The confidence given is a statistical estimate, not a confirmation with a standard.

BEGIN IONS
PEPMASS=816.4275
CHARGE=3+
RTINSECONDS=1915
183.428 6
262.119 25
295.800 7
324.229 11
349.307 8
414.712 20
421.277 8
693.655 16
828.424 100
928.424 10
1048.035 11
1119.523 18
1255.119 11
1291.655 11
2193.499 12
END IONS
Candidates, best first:
1. FNLPILMLVDTAGAYPGIGAEER (confidence 60%)
Precursor neutral mass: 2446.261 Da
Peaks accounted for: 828.424 is y8, 414.712 is y8++, 1119.523 is y11, 262.119 is b2, 324.229 is int. LPI

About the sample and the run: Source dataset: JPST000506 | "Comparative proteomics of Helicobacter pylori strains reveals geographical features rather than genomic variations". The sample: organism: Helicobacter pylori. The protein sample was treated with trypsin for digestion.